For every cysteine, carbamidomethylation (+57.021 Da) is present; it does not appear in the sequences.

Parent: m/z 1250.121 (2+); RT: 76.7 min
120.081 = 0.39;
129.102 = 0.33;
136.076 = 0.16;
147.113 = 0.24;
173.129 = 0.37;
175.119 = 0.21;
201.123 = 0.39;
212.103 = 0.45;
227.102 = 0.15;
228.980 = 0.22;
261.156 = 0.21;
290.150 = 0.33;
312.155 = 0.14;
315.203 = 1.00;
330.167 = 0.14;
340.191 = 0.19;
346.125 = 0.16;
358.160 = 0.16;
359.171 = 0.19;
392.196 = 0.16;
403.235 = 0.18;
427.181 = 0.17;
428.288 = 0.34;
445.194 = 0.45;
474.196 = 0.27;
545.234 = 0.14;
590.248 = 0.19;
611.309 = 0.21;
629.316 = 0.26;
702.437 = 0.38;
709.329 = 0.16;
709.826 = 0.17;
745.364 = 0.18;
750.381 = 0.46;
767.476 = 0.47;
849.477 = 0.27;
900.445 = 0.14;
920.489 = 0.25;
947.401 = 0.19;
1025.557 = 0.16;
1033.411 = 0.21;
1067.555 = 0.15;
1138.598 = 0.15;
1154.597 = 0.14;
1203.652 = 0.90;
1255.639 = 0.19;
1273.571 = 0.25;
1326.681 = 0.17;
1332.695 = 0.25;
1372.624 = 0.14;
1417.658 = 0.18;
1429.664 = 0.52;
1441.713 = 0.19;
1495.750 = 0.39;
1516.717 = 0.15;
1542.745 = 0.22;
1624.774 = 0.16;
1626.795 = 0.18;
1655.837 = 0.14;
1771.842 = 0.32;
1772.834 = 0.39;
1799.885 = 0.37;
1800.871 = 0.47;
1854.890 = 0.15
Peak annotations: 175.119 = y1+; 702.437 = y6+; 1203.652 = y10+; 1332.695 = y11+; 1495.750 = y12+; 1626.795 = y13+; 1854.890 = y15+; 290.150 = b3+; 403.235 = b4+; 120.081 = F immonium; 136.076 = Y immonium
Best candidate: AAFLLENNMYEPEQFPGLIFR (fairly confident, 90%)
PTMs: none
Molecular formula: C117H171N27O32S
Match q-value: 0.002
Neutral mass: 2498.227 Da

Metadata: enzyme=trypsin. MS2 spectra: HCD, acquired on Orbitrap Exploris 480.